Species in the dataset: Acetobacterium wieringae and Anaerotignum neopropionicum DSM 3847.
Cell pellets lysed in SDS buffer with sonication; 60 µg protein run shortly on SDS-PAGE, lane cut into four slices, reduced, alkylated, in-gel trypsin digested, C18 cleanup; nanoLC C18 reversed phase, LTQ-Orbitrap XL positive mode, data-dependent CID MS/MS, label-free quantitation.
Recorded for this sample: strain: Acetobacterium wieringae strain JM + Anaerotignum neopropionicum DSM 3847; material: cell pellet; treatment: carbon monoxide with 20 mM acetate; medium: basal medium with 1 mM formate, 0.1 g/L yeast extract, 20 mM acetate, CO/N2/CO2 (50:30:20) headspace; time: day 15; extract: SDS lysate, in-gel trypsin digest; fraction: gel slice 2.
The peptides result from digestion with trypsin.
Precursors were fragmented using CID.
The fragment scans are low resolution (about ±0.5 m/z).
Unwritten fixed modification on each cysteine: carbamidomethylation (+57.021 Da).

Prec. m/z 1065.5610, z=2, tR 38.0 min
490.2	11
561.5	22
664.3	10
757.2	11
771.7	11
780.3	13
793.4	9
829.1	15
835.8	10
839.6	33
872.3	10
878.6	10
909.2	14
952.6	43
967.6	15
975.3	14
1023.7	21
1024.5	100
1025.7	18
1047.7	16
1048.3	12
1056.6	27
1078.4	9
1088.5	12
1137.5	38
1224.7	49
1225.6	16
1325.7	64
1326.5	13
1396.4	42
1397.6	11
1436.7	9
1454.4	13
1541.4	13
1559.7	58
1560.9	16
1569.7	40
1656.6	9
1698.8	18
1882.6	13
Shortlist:
- LISAADYATSIGKYDEALTK (prob. 0.99)
Mods: none
Elemental formula: C95H152N22O33
Mass error: +8.6 ppm
Bonds covered: 12 of 19
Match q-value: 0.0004
Source protein: Trifunctional nucleotide phosphoesterase protein YfkN (yfkN, A0A136WB94)
Position in protein: 287-306
Observed mass: 2129.107 Da
Residues the ladder does not order: A4-D6, Y14-D15, A17-K20
Peak labels: y5 561.5; y14++ 780.3; y15-H2O++ 829.1; y7 839.6; a9 878.6; y17++ 909.2; y18++ 952.6; y8 967.6; b10-H2O 975.3; y9 1024.5; y9 13C 1025.7; p-H2O++ 1056.6; b11-H2O 1088.5; y10 1137.5; y11 1224.7; y11 13C 1225.6; y12 1325.7; y12 13C 1326.5; y13 1396.4; y13 13C 1397.6; b14-H2O 1436.7; y14 1559.7; y14 13C 1560.9; b15 1569.7; b16 1698.8